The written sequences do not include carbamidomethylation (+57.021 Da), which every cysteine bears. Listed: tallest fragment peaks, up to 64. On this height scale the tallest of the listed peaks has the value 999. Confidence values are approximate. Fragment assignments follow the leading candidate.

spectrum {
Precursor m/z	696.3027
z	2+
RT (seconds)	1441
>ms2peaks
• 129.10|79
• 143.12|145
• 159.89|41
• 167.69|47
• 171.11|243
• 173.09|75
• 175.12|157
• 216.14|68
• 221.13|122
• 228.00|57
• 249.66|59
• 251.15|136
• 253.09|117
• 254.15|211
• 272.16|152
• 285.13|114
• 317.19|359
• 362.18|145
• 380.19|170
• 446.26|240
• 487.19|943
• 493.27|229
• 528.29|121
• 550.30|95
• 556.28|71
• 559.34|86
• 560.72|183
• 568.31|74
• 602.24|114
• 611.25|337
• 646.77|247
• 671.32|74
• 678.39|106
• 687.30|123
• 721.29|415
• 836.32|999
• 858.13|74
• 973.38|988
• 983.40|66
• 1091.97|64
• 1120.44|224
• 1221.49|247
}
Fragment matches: 175.12 (y(1) +R) | 317.19 (y(3) +AA) | 721.29 (y(6) +CED) | 836.32 (y(7) +D) | 973.38 (y(8) +H) | 487.19 (y(8)²⁺) | 1120.44 (y(9) +F) | 560.72 (y(9)²⁺) | 1221.49 (y(10) +T) | 611.25 (y(10)²⁺) | 646.77 (y(11)²⁺ +A) | 171.11 (b(2) +VA) | 272.16 (b(3) +T) | 671.32 (b(6) +FHD) | 602.24 (y(10)-H2O²⁺) | 254.15 (b(3)-H2O) | 143.12 (a(2)) | 687.30 (precursor-H2O²⁺) | 173.09 (int AT) | 253.09 (int HD) | 285.13 (int FH)
Top hit: VATFHDCEDAAR - 0.99
Chemical formula: C57H86N18O21S
Intensity explained: 75%
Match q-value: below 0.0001
Taxon: Homo sapiens
Observed mass: 1390.591 Da
Residues whose order the peaks leave open: C7-D9

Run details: The specimen is from Homo sapiens. Conditions of this sample: material: retinal pigment epithelium, organelle-enriched fraction; clinical group: no AMD (Minnesota Grading System stage 1). Peptides were produced with trypsin as the protease. The spectra were recorded on Orbitrap Fusion Lumos.